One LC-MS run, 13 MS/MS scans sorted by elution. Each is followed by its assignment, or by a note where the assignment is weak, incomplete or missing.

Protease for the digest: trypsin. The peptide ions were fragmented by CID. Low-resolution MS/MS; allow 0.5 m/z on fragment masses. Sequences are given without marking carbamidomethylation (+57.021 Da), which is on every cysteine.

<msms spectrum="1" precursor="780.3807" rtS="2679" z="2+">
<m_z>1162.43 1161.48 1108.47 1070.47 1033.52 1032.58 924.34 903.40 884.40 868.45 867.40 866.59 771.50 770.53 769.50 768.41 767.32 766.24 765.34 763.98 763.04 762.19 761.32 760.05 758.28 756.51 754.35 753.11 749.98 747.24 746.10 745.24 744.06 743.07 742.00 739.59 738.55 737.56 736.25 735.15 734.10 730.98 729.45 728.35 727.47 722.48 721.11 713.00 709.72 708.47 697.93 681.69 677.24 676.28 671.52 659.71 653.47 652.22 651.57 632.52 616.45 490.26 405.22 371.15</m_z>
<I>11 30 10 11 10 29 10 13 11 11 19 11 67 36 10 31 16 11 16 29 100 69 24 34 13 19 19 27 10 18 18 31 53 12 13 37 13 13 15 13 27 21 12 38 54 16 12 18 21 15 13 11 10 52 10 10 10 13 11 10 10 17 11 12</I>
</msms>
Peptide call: IADVEENLGESEVR
ID confidence: 90%
Lower-ranked matches: none close
Precursor error: -0.4 ppm
Share of listed intensity explained: 21%
Measured neutral mass: 1558.747 Da
Identified fragments: 771.50 (precursor-18^2), 676.28 (y_6), 1161.48 (y_10), 1032.58 (y_9), 867.40 (b_8-17), 490.26 (y_4), 903.40 (y_8), 1070.47 (b_10), 884.40 (b_8), 1162.43 (y_10 13C), 868.45 (b_8-17 13C), 677.24 (y_6 13C), 1033.52 (y_9 13C)

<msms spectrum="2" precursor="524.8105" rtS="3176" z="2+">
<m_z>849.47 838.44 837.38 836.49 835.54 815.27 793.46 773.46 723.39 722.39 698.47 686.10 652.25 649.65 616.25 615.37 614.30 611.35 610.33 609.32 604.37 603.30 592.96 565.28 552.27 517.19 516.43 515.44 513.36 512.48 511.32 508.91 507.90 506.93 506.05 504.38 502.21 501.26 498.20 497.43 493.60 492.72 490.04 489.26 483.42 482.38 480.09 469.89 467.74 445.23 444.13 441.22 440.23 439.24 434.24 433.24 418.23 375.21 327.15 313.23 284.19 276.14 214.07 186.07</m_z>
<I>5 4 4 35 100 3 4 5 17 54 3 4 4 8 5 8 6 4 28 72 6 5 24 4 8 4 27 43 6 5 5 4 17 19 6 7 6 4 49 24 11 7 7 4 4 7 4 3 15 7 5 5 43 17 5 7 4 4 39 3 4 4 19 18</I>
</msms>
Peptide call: NVLIGLYTR
ID confidence: 99%
Lower-ranked matches: none close
Precursor error: -1.2 ppm
Share of listed intensity explained: 59%
Measured neutral mass: 1047.606 Da
Identified fragments: 835.54 (y_7), 609.32 (y_5), 722.39 (y_6), 440.23 (b_4), 515.44 (precursor-18^2), 327.15 (b_3), 836.49 (y_7 13C), 497.43 (b_5), 214.07 (b_2), 186.07 (a_2), 439.24 (y_3), 723.39 (y_6 13C), 467.74 (y_8^2), 552.27 (y_4), 773.46 (b_7), 441.22 (b_4 13C), 276.14 (y_2), 418.23 (y_7^2)

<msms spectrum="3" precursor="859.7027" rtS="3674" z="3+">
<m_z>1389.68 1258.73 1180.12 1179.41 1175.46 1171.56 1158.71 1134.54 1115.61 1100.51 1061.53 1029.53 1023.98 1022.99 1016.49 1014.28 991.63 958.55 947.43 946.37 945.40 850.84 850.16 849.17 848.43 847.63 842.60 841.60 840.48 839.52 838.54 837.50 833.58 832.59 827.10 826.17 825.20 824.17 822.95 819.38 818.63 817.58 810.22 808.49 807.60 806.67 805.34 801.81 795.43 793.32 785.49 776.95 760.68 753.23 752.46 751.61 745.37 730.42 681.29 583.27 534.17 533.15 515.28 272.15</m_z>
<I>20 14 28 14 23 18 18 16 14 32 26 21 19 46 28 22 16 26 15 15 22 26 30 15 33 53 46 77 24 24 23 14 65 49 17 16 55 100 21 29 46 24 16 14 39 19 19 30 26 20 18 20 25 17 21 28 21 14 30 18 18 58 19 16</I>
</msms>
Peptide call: MGLGEAADAAAAAAENSENDGKPSENS
ID confidence: 90%
Lower-ranked matches: none close
Precursor error: -2.7 ppm
Share of listed intensity explained: 21%
Measured neutral mass: 2576.086 Da
Identified fragments: 833.58 (y_8), 533.15 (y_5), 1022.99 (b_22^2), 1100.51 (b_13), 751.61 (b_17^2), 958.55 (b_11), 745.37 (b_8), 1029.53 (b_12), 515.28 (y_5-18 or b_12^2), 1171.56 (b_14), 534.17 (y_5 13C), 1179.41 (b_25^2)

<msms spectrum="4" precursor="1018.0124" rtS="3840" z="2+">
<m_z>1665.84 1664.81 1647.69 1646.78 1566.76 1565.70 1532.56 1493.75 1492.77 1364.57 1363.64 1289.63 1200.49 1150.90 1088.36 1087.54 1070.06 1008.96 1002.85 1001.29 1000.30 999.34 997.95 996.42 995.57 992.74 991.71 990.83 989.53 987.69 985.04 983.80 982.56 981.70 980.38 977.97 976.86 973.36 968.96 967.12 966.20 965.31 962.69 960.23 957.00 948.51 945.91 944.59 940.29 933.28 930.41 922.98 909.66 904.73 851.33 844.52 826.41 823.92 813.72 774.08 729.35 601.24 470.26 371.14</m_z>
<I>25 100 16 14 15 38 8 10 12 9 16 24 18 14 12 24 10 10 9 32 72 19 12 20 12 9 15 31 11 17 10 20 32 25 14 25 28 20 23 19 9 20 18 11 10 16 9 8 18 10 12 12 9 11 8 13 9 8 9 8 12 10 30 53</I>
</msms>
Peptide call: TQVTIEYLNEDGAMVPVR
ID confidence: 99%
Lower-ranked matches: none close
Precursor error: +0.5 ppm
Share of listed intensity explained: 43%
Measured neutral mass: 2034.010 Da
Identified fragments: 1664.81 (b_15), 371.14 (y_3), 1565.70 (b_14), 470.26 (y_4), 1665.84 (b_15 13C), 1087.54 (y_10), 1289.63 (b_11-17), 973.36 (y_9), 1200.49 (y_11), 1647.69 (b_15-17), 1363.64 (y_12 or b_12), 948.51 (b_8), 1566.76 (b_14 13C), 1646.78 (b_15-18), 844.52 (y_8), 1492.77 (y_13), 729.35 (y_7), 1088.36 (y_10 13C), 930.41 (b_8-18), 601.24 (y_5), 1008.96 (precursor-18^2), 1493.75 (y_13 13C), 826.41 (y_8-18)

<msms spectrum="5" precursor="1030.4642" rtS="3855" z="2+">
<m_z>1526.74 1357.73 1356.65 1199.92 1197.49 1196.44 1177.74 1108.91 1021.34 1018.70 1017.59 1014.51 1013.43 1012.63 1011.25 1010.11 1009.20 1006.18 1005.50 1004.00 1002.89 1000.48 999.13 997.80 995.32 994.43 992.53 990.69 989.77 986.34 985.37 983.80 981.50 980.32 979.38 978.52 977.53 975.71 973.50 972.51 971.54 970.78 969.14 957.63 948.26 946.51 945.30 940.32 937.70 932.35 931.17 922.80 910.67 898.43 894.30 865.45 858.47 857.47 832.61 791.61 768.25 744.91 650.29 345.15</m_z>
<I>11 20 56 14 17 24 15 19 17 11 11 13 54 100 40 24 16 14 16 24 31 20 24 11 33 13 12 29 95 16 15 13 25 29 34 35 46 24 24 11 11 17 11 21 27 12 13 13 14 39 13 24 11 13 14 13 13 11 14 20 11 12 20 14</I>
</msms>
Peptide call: NTGSSSGICGINMMASFPTK
ID confidence: 90%
Lower-ranked matches: none close
Precursor error: -1.7 ppm
Share of listed intensity explained: 17%
Measured neutral mass: 2058.914 Da
Identified fragments: 1356.65 (y_12), 973.50 (y_19^2), 1196.44 (y_11), 922.80 (y_18^2), 650.29 (y_6), 1357.73 (y_12 13C), 1021.34 (precursor-18^2), 1197.49 (y_11 13C), 345.15 (y_3), 894.30 (y_8-18 or y_17^2), 1526.74 (y_14)

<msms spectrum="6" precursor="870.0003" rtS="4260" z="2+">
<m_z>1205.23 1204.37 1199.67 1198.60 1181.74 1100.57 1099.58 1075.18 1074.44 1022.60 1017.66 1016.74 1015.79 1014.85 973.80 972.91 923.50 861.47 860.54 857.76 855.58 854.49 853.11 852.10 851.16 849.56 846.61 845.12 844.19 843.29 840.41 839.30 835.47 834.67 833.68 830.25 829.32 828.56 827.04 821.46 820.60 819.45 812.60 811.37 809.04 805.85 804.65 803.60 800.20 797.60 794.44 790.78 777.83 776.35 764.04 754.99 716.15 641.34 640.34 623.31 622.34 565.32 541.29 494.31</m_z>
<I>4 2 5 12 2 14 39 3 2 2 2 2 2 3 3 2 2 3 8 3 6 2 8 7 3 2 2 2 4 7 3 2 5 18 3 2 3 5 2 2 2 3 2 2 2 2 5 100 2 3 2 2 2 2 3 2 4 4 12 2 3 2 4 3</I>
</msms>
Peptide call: VLQSLVPILDQSVAEK
ID confidence: 90%
Lower-ranked matches: none close
Precursor error: -0.9 ppm
Share of listed intensity explained: 28%
Measured neutral mass: 1737.986 Da
Identified fragments: 1099.58 (y_10), 1100.57 (y_10 13C), 1198.60 (y_11), 640.34 (b_6), 860.54 (precursor-18^2), 1199.67 (y_11 13C), 641.34 (b_6 13C), 541.29 (b_5), 622.34 (b_6-18), 776.35 (y_7)

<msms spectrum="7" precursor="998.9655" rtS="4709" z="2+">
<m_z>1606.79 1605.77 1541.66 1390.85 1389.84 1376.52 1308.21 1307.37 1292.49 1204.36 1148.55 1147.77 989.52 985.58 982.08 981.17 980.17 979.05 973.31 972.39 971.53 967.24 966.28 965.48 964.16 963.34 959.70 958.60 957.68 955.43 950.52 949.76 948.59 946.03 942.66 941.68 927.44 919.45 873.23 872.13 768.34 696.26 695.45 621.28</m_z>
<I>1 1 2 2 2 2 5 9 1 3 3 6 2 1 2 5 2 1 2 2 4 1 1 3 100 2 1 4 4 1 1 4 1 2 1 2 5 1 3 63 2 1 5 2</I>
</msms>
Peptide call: GGELVSEGEEELFNFANR
ID confidence: 60%
Lower-ranked matches: none close
Measured neutral mass: 1995.916 Da
Identified fragments: 1307.37 (y_11-18), 1308.21 (y_11-18 13C), 621.28 (y_5), 768.34 (y_6)

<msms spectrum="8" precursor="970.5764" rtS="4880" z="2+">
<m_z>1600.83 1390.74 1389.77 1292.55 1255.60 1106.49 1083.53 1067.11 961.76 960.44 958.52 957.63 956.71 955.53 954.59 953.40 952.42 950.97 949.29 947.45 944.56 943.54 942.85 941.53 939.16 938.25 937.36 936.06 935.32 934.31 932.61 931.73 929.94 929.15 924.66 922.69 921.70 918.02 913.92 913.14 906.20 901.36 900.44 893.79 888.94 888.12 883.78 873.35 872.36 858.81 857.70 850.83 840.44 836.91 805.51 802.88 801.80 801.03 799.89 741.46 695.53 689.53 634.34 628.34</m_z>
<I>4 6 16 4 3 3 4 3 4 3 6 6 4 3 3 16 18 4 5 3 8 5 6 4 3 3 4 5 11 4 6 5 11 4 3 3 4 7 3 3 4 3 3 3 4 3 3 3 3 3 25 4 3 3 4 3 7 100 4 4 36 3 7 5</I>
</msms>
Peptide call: ILLPNPPIDPELPAISIK
ID confidence: 90%
Lower-ranked matches: none close
Precursor error: -0.6 ppm
Share of listed intensity explained: 44%
Measured neutral mass: 1939.138 Da
Identified fragments: 801.03 (y_15^2), 695.53 (y_13^2), 857.70 (y_16^2), 1389.77 (y_13), 1390.74 (y_13 13C), 628.34 (y_6), 741.46 (y_7), 1600.83 (y_15), 955.53 (b_9-18), 840.44 (b_8-18)

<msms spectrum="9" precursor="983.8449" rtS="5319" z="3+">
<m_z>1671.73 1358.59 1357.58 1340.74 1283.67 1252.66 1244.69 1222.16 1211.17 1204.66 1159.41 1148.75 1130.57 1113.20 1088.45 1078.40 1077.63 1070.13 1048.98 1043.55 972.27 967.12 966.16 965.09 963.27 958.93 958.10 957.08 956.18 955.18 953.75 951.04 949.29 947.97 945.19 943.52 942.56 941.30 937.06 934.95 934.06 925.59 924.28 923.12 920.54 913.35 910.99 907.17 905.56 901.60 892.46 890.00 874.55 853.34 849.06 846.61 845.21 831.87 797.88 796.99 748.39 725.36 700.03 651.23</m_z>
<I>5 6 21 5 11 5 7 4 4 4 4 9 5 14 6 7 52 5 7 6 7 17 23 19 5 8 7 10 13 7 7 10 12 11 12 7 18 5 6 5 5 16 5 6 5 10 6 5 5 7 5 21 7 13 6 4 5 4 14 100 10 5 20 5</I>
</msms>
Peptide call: DLVAAALAAGEFDLPPPPPPPTPAAEEPAK
ID confidence: 90%
Lower-ranked matches: none close
Precursor error: -1.4 ppm
Share of listed intensity explained: 42%
Measured neutral mass: 2948.513 Da
Identified fragments: 796.99 (y_16^2), 1077.63 (y_21^2), 1357.58 (b_14), 700.03 (y_14^2), 1113.20 (y_22^2), 853.34 (b_10 or y_17^2), 1283.67 (y_13-18), 748.39 (y_15^2), 913.35 (y_9), 1148.75 (y_23^2), 1048.98 (y_20^2), 1358.59 (b_14 13C), 910.99 (y_18^2), 725.36 (b_8), 1204.66 (y_12)

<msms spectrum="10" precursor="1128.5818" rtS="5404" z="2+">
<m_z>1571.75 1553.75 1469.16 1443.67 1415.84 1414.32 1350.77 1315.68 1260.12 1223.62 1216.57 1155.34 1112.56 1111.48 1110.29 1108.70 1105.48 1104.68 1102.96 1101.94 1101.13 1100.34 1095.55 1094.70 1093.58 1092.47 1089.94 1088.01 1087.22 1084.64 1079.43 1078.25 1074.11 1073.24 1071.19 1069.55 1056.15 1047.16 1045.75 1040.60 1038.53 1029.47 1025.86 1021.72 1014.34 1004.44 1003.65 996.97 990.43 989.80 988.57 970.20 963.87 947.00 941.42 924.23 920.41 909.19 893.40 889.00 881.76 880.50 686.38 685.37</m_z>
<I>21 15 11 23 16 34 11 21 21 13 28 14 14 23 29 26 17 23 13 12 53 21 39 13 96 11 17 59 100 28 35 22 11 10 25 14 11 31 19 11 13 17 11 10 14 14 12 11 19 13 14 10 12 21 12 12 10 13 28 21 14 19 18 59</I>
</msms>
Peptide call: YLSFLM[+15.9949]GIVDSDTLPLNVSR
ID confidence: 90%
Lower-ranked matches: none close
Precursor error: -0.8 ppm
Share of listed intensity explained: 17%
Measured neutral mass: 2255.149 Da
Identified fragments: 685.37 (y_6), 1047.16 (y_19^2), 1216.57 (y_11), 947.00 (y_17^2), 1571.75 (b_14), 1315.68 (y_12), 686.38 (y_6 13C), 1553.75 (b_14-18), 941.42 (b_8), 1040.60 (b_9)

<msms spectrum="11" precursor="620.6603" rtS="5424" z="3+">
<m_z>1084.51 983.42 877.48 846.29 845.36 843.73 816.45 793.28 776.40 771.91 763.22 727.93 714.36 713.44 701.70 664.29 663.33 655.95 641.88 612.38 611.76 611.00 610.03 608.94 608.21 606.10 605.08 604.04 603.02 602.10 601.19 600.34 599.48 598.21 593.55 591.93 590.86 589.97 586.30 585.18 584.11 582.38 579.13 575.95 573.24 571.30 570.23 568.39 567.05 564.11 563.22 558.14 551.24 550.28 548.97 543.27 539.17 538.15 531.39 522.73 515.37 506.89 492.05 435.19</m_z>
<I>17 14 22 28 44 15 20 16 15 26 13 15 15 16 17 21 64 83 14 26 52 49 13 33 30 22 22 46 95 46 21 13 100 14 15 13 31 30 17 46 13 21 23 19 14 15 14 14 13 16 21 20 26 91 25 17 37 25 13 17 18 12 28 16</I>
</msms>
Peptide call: GLFDGNHEITLLDFLR
ID confidence: 99%
Lower-ranked matches: none close
Precursor error: +0.7 ppm
Share of listed intensity explained: 33%
Measured neutral mass: 1858.959 Da
Identified fragments: 599.48 (b_11^2), 550.28 (y_4), 655.95 (b_12^2), 663.33 (y_5), 845.36 (y_14^2), 551.24 (y_4 13C), 771.91 (y_13^2), 877.48 (y_7), 664.29 (y_5 13C), 1084.51 (b_10), 713.44 (b_13^2), 435.19 (y_3), 776.40 (y_6), 843.73 (b_15^2), 983.42 (b_9)

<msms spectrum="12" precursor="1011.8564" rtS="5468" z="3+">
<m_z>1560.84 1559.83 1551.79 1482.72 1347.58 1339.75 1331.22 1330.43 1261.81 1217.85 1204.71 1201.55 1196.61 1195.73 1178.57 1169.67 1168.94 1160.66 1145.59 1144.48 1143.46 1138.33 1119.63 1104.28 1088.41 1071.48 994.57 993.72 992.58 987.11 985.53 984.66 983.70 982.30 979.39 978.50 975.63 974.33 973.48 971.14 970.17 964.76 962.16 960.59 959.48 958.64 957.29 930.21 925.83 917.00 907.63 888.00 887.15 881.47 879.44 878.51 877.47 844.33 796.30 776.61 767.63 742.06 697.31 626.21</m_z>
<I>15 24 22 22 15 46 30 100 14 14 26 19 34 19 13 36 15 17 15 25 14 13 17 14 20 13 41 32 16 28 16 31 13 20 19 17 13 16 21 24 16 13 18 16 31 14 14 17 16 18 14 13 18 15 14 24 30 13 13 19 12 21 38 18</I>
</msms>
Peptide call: LEIPDLEADKINSLPLAIEYVANHPMAG
ID confidence: 90%
Lower-ranked matches: none close
Precursor error: -1.8 ppm
Share of listed intensity explained: 40%
Measured neutral mass: 3032.547 Da
Identified fragments: 1330.43 (b_24^2), 1339.75 (y_25^2), 697.31 (y_7), 959.48 (y_9), 1204.71 (b_22^2), 1551.79 (b_14), 1482.72 (y_14), 742.06 (y_14^2 or y_21^3), 973.48 (b_18^2), 1088.41 (y_10), 1195.73 (b_22-18^2), 776.61 (b_14^2), 1201.55 (y_11), 917.00 (b_17^2), 626.21 (y_6), 1119.63 (b_20^2), 978.50 (b_9-18), 960.59 (y_9 13C), 881.47 (b_8 or b_16^2), 1261.81 (b_23^2), 796.30 (y_8), 1071.48 (y_10-17)

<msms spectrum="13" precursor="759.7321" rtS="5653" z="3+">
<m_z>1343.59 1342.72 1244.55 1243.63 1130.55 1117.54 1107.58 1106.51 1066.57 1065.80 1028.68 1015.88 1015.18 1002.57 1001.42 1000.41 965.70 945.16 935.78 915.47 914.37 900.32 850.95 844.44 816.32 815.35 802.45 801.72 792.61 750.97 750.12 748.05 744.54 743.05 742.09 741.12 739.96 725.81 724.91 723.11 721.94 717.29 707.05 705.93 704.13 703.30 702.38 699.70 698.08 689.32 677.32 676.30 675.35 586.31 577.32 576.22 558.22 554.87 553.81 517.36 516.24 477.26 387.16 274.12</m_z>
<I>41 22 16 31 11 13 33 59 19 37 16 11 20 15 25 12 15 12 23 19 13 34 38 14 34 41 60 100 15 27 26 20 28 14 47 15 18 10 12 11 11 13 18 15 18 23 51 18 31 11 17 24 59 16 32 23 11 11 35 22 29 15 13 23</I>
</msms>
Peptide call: TFVDLVPANTLPEEFLCAIK
ID confidence: 90%
Lower-ranked matches: none close
Precursor error: -0.8 ppm
Share of listed intensity explained: 32%
Measured neutral mass: 2276.174 Da
Identified fragments: 801.72 (y_14^2), 1106.51 (y_9), 675.35 (b_6), 1065.80 (b_19^2), 553.81 (y_9^2), 1107.58 (y_9 13C), 577.32 (b_11-18^2), 676.30 (b_6 13C), 576.22 (b_5), 1015.18 (y_18^2), 699.70 (b_13^2), 586.31 (b_11^2 or y_5-18), 965.70 (y_17^2), 1000.41 (b_18-18^2), 558.22 (b_5-18)